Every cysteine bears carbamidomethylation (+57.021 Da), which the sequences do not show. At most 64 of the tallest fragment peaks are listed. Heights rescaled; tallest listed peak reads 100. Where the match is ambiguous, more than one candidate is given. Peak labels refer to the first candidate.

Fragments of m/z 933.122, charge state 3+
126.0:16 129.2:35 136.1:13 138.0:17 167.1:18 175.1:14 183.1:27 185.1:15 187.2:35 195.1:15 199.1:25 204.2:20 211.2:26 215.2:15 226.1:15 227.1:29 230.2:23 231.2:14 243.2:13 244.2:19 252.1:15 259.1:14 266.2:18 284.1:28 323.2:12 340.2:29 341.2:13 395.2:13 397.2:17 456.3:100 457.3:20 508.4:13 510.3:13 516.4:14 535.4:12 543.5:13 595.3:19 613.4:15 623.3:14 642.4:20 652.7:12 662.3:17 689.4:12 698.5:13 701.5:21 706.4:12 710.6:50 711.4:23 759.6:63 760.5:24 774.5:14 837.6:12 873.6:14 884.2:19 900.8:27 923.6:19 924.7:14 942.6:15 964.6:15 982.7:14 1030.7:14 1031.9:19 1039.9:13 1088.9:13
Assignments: 175.1 (y1), 183.1 (a2), 211.2 (b2), 244.2 (y2-H2O), 340.2 (b3), 456.3 (y4), 457.3 (y4 iso1), 543.5 (y5 or y14-H2O³⁺), 623.3 (b6), 689.4 (b13²⁺), 759.6 (y13²⁺), 774.5 (y14-H3PO4²⁺), 900.8 (prec-H3PO4³⁺), 982.7 (y18-H3PO4²⁺)
Candidate peptides:
1) LPEPSVLSEVTKPPPCLENS[Phospho]SPPSR 60%
2) LPEPSVLSEVTKPPPCLENSS[Phospho]PPSR 35%
Protein match: Protein phosphatase 1 regulatory subunit 12C (PPP1R12C, Q9BZL4)
Position in protein: 479-503
Protein's organism: Homo sapiens
Observed mass: 2796.344 Da

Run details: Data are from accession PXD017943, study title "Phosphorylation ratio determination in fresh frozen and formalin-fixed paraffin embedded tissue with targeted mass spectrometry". Source organism: Homo sapiens. Experimental condition: material: fresh frozen brain tissue; clinical group: normal brain. Analysis was carried out on Orbitrap Fusion Lumos. Fragment m/z values are accurate only to about 0.5.